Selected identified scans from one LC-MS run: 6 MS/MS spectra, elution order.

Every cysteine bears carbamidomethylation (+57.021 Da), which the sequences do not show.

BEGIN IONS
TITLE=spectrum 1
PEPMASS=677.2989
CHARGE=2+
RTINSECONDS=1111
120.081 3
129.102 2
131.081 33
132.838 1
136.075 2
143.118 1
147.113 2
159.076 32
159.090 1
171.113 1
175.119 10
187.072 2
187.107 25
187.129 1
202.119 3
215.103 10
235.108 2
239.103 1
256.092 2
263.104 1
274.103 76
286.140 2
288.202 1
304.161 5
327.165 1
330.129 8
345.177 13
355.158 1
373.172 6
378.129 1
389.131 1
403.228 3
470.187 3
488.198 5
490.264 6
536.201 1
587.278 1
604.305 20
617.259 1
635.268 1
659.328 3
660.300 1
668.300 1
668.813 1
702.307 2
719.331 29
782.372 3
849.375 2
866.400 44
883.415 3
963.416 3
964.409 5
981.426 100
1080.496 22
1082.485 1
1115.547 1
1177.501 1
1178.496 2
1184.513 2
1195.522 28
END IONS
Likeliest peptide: SADVDFDNSVER
Confidence in the match: very strong
Peak identities: y(8) (981.426), b(3) (274.103), y(7) (866.400), a(2) (131.081), b(2) (159.076), y(6) (719.331), y(10) (1195.522), SV internal (187.107), y(9) (1080.496), y(5) (604.305), a(4) (345.177), DV internal (215.103), y(1) (175.119), DVD internal (330.129), b(4) (373.172), y(4) (490.264), y(2) (304.161), b(5) (488.198), imm(F) (120.081), y(8)-H2O (963.416), y(3) (403.228), b(5)-H2O (470.187), ADV internal (286.140), b(3)-H2O (256.092), DF-CO internal (235.108), y(7)-NH3 (849.375), y(6)-NH3 (702.307), y(10)-NH3 (1178.496), AD internal (187.072), y(5)-NH3 (587.278), precursor-H2O++ (668.300), y(10)-H2O (1177.501), DF internal (263.104), b(6)-H2O (617.259), DFD internal (378.129), b(6) (635.268), b(4)-H2O (355.158)

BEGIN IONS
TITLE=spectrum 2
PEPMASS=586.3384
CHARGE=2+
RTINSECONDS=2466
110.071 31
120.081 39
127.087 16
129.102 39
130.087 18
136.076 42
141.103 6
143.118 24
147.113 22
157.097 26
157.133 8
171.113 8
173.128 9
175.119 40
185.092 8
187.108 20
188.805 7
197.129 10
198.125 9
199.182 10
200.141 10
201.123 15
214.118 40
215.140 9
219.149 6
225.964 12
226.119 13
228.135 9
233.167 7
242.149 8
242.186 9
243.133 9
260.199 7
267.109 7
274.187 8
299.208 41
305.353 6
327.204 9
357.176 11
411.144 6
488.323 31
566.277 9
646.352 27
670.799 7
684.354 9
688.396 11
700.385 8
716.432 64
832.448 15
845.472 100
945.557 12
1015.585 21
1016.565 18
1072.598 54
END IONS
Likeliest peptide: VGGLEEVTLVR
Confidence in the match: very strong
Peak identities: y(7) (845.472), y(6) (716.432), y(10) (1072.598), a(4) (299.208), y(1) (175.119), b(3) (214.118), a(2) (129.102), y(4) (488.323), b(2) (157.097), GL-CO internal (143.118), y(9) (1015.585), VT internal (201.123), GGLE internal (357.176), TL-H2O internal (197.129), GGL internal (228.135), b(7) (684.354), LE internal (243.133), TL internal (215.140), VT-CO internal (173.128), b(4) (327.204), GL internal (171.113), y(2) (274.187)

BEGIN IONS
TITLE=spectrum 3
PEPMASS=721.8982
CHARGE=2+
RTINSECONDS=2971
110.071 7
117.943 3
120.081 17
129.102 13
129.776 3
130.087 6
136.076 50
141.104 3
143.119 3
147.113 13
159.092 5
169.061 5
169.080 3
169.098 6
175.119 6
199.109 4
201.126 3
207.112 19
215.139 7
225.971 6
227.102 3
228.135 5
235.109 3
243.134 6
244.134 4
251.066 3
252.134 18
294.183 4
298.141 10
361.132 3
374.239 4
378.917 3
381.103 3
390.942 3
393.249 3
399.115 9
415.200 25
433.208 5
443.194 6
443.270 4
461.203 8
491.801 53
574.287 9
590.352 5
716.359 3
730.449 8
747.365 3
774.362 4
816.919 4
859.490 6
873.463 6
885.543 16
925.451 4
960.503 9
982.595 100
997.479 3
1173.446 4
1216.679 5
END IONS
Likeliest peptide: EPAYPPVVASLTAK
Confidence in the match: strong
Peak identities: y(10) (982.595), y(10)++ (491.801), imm(Y) (136.076), AY-CO internal (207.112), y(9) (885.543), y(1) (147.113), y(1)-H2O (129.102), b(3) (298.141), b(4) (461.203), LT internal (215.139), y(1)-NH3 (130.087), PA internal (169.098), b(4)-H2O (443.194), a(4) (433.208), y(6) (590.352), y(9)++ (443.270), a(2) (199.109), PPV internal (294.183), AY internal (235.109), b(2) (227.102), y(2)-NH3 (201.126), PPVV internal (393.249), PA-CO internal (141.104)

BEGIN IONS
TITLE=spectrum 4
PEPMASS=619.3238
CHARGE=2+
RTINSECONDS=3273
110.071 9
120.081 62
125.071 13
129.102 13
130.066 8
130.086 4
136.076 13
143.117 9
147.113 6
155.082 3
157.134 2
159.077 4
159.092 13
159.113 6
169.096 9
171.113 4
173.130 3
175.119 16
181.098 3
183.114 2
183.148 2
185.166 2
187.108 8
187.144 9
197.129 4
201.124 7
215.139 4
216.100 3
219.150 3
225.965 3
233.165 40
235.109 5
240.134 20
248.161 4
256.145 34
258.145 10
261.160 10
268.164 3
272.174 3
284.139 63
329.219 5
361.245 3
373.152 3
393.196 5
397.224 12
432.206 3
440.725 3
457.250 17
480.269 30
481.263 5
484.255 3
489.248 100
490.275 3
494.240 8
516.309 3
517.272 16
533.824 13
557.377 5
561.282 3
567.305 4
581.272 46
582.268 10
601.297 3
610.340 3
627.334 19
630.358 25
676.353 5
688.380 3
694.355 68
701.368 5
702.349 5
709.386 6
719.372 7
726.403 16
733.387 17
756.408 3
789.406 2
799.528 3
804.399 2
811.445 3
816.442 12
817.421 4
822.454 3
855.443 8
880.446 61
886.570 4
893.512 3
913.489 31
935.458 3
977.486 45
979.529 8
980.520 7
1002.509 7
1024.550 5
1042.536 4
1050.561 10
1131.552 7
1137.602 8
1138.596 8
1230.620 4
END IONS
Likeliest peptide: FLPWISTAM[Oxidation]R
Confidence in the match: very strong
Peak identities: y(8)++ (489.248), y(6) (694.355), PW internal (284.139), imm(F) (120.081), y(5) (581.272), y(8) (977.486), a(2) (233.165), PW-CO internal (256.145), y(8)-CH4SO (913.489), y(6)-CH4SO (630.358), y(8)-CH4SO++ (457.250), y(1) (175.119), y(5)-CH4SO (517.272), b(6)-H2O (726.403), imm(W) (159.092), LPW internal (397.224), y(7)-CH4SO (816.442), b(2) (261.160), y(4) (494.240), IS internal (201.124), y(3) (393.196), y(7)++ (440.725), PWIS internal (484.255), IS-CO internal (173.130), y(7)-NH3++ (432.206), IS-H2O internal (183.114)
Likely co-fragmented peptide: VSAVFGWEITK [z=2] - y(1) (147.113), b(2) (187.108), y(2) (248.161), b(3) (258.145), y(3) (361.245), y(6) (733.387), y(8) (979.529), y(9) (1050.561), y(10) (1137.602)

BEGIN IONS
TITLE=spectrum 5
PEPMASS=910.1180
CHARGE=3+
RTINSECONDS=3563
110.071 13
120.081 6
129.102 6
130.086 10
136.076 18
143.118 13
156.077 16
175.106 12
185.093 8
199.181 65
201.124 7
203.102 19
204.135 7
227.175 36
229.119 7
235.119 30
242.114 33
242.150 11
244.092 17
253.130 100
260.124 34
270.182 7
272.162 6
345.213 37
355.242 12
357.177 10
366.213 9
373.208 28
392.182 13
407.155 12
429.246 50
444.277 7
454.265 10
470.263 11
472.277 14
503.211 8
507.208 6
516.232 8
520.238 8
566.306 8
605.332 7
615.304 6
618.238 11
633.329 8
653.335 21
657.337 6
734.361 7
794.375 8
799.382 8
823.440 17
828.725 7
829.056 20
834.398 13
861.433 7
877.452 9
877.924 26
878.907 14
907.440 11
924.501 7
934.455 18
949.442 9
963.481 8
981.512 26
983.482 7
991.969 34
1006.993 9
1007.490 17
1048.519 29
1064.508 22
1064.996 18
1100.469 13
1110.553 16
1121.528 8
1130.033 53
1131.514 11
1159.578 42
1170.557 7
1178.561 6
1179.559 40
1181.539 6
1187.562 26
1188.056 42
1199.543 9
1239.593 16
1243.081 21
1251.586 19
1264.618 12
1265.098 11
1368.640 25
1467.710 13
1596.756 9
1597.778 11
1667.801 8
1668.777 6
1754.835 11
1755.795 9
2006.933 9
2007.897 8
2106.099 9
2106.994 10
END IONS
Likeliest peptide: ILQDYLDLSAEVEEEGTGISHPQGK
Confidence in the match: very strong
Peak identities: a(2) (199.181), y(21)++ (1130.033), y(4) (429.246), y(22)++ iso1 (1188.056), b(2) (227.175), y(19)++ (991.969), HP internal (235.119), y(20)++ (1048.519), y(10) (981.512), y(22)++ (1187.562), y(17)++ (877.924), y(13) (1368.640), y(23)-NH3++ (1243.081), y(6) (653.335), y(23)++ (1251.586), y(18)++ (934.455), imm(Y) (136.076), y(8) (823.440), QD internal (244.092), y(11) (1110.553), y(12) (1239.593), y(16)++ (834.398), imm(H) (110.071), DYL internal (392.182), y(14) (1467.710), QDY internal (407.155), b(4) (470.263), LQ internal (242.150), y(17) (1754.835), y(1)-NH3 (130.086), LQD internal (357.177), y(15) (1596.756), b(5) (633.329), y(21)-NH3++ (1121.528), LQDY internal (520.238), y(16) (1667.801), y(5) (566.306), LD internal (229.119), y(9) (924.501), b(7) (861.433), y(2) (204.135), y(14)++ (734.361), LS internal (201.124), a(5) (605.332), y(1)-H2O (129.102), LSA internal (272.162), DYLD internal (507.208), b(5)-H2O (615.304), y(22)-H2O++ (1178.561)

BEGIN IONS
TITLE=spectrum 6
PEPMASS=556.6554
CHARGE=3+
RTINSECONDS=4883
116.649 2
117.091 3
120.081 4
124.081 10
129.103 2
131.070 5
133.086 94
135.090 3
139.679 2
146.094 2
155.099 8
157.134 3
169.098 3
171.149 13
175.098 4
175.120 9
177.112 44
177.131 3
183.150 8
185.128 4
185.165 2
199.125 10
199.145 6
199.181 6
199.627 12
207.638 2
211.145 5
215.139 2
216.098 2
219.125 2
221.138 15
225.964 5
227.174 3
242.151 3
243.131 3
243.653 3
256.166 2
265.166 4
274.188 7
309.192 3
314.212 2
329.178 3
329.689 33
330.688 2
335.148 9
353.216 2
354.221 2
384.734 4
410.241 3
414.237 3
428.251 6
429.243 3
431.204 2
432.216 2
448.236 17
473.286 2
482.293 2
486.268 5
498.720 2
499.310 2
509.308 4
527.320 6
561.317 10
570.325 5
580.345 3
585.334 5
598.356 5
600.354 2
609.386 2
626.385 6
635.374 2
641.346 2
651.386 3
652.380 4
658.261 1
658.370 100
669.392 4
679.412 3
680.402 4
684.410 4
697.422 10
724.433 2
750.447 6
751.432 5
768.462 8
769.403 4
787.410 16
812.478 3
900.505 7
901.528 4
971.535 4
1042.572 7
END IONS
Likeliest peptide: VVNTLVAALEPLLCR
Confidence in the match: very strong
Peak identities: y(5) (658.370), y(5)++ (329.689), y(3) (448.236), y(6) (787.410), a(2) (171.149), y(4) (561.317), b(7) (697.422), y(2) (335.148), y(1) (175.120), b(8) (768.462), PL-CO internal (183.150), y(7) (900.505), y(9) (1042.572), b(5) (527.320), b(2) (199.145), VNTL internal (428.251), b(6) (626.385), b(8)-H2O (750.447), LL-CO internal (199.181), b(8)-NH3 (751.432), y(8)++ (486.268), PL internal (211.145), AL internal (185.128), b(5)-H2O (509.308), y(8) (971.535), y(12)-H2O++ (669.392), y(6)-H2O (769.403), b(7)-NH3 (680.402), AL-CO internal (157.134), VAA internal (242.151), LL internal (227.174), b(7)-H2O (679.412), b(4) (414.237), TL internal (215.139), NT internal (216.098), y(5)-NH3 (641.346), y(3)-NH3 (431.204), AAL internal (256.166)

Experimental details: Derived from Scophthalmus maximus. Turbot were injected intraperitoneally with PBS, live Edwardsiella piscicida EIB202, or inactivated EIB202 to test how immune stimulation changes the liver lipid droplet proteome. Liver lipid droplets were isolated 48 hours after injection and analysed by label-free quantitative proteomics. The peptides result from digestion with trypsin. The fragmentation method was HCD, and the measurements were made on Q Exactive HF.